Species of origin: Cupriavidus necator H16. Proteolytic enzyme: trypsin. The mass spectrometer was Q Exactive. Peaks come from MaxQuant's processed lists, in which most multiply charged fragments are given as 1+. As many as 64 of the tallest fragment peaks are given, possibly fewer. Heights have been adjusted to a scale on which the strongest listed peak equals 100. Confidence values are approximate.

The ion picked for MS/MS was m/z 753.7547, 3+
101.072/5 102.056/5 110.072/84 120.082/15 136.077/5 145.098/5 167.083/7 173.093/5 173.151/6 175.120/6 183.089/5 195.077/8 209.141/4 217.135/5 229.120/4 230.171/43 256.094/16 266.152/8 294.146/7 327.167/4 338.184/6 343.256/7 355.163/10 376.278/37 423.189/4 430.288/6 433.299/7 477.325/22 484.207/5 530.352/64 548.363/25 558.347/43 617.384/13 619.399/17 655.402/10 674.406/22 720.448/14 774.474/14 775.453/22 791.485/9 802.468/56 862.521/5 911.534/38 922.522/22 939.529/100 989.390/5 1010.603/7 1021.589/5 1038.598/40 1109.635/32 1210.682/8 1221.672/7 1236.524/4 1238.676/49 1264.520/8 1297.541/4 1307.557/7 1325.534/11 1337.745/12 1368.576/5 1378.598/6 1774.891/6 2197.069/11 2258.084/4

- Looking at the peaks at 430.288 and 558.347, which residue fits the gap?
  gap=128.059; residue=glutamine (Q); residue mass=128.059

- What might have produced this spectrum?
  (+229.16)-LSQPFHVAEVFTGSPGK(+229.16)
ID confidence: near certain

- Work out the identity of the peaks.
  101.072 (immonium Q), 102.056 (immonium E), 110.072 (immonium H), 120.082 (immonium F), 229.120 (internal-EV), 230.171 (cleaved tag), 343.256 (b1), 376.278 (y1), 430.288 (b2), 433.299 (y2), 530.352 (y3), 558.347 (b3), 617.384 (y4), 655.402 (b4), 674.406 (y5), 774.474 (a5), 775.453 (y6), 802.468 (b5), 911.534 (a6), 922.522 (y7), 939.529 (b6), 1010.603 (a7), 1021.589 (y8), 1038.598 (b7), 1109.635 (b8), 1210.682 (a9), 1221.672 (y10), 1238.676 (b9), 1337.745 (b10)

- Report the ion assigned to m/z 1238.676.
  The identity of the m/z 1238.676 peak is b9: the first 9 residues (LSQPFHVAE), charge 1+.

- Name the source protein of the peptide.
  ATP synthase subunit beta (atpD, Q0K5M7), residues 407 to 423.

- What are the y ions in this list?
  y1, y2, y3, y4, y5, y6, y7, y8 and y10.

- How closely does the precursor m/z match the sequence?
  Error in ppm: -1.9 (calculated m/z 753.7561).